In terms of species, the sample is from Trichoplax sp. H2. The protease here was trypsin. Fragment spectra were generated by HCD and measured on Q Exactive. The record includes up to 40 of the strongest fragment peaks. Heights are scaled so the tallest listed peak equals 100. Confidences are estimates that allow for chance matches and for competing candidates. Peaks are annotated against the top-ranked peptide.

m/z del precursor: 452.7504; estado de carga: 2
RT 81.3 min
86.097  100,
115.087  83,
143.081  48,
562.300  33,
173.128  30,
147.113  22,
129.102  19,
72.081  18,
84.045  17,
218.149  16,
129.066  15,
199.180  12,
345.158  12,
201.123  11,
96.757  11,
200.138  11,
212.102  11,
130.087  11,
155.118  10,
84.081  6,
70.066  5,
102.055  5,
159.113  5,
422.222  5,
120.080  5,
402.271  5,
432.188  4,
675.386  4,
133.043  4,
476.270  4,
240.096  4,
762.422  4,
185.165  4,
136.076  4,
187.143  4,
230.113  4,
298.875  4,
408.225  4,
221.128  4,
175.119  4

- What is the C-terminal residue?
  K (lysine).

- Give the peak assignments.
  y1 147.11, y2 218.15, y4 402.27, y5 562.30, y6 675.39, y7 762.42, b2 143.08, b3 230.11, y1-H2O 129.10, y1-NH3 130.09, y2-H2O 200.14, y2-NH3 201.12, y8-H2O 2+ 408.23, b3-H2O 212.10, a2 115.09, int IC[+57.0215]A 345.16, int ASIC[+57.0215] 432.19, imm K-NH3 84.08, imm L/I 86.10, imm C(cam) 133.04

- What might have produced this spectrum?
  #1 AASIC[+57.0215]ALAK 99%

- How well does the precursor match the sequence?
  The expected m/z is 452.7497, making the error +1.6 ppm.

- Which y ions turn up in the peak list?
  y1, y2, y4, y5, y6 and y7.

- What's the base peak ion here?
  m/z 86.097, ion imm L/I, the immonium ion of leucine or isoleucine.

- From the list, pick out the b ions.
  b2 and b3.